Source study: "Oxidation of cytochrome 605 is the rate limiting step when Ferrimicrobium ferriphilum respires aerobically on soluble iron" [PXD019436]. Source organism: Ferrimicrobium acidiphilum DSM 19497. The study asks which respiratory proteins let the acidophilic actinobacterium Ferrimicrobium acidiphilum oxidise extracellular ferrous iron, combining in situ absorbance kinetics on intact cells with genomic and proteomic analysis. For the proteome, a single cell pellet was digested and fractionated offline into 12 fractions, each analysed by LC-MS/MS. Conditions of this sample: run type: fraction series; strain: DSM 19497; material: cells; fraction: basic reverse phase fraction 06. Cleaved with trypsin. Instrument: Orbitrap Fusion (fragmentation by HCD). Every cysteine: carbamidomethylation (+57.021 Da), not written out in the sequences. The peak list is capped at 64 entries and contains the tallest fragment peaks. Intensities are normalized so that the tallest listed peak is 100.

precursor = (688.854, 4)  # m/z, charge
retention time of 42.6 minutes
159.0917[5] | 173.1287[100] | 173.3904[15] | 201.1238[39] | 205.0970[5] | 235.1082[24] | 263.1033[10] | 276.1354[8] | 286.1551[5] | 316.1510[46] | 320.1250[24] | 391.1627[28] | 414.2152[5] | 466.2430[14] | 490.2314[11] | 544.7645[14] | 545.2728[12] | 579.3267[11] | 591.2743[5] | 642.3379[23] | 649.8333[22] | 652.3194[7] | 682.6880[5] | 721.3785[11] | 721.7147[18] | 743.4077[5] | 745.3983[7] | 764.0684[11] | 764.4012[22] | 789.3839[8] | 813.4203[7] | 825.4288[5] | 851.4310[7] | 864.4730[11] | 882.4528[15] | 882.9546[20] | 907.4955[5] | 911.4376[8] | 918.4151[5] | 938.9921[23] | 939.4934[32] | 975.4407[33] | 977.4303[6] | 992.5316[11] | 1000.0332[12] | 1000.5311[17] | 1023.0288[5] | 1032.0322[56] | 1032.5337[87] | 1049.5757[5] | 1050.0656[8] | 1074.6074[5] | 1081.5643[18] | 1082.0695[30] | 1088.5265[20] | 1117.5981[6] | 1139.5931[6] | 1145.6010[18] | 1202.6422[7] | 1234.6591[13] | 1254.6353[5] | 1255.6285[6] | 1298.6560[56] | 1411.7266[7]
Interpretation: SLDFGAVWINTHIPIIGEM[Oxidation]PHGGFK
ID confidence: 99%
Elemental formula: C128H190N32O34S; Matched intensity: 86%; Bonds covered: 15 of 24; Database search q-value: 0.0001; Measured neutral mass: 2751.387 Da
Peak annotations: 642.3379 = y6, 789.3839 = y7, 918.4151 = y8, 975.4407 = y9, 1088.5265 = y10, 544.7645 = y10++, 1298.6560 = y12, 649.8333 = y12++, 1411.7266 = y13, 825.4288 = y15++, 882.4528 = y16++, 938.9921 = y17++, 1032.0322 = y18++, 1081.5643 = y19++, 721.3785 = y19+++, 1145.6010 = y21++, 764.0684 = y21+++, 851.4310 = y23+++, 201.1238 = b2, 316.1510 = b3, 591.2743 = b6, 911.4376 = y9-CH4SO, 1234.6591 = y12-CH4SO, 1000.0332 = y18-CH4SO++, 1023.0288 = y18-H2O++, 173.1287 = a2, 205.0970 = int(FG), 235.1082 = int(DF-CO), 263.1033 = int(DF), 276.1354 = int(FGA), 286.1551 = int(VW), 320.1250 = int(DFG), 391.1627 = int(DFGA), 414.2152 = int(WIN), 466.2430 = int(INTH), 159.0917 = imm W, 721.7147 = y19+++ iso1, 764.4012 = y21+++ iso1, 882.9546 = y16++ iso1, 939.4934 = y17++ iso1, 1000.5311 = y18-CH4SO++ iso1, 1032.5337 = y18++ iso1, 1082.0695 = y19++ iso1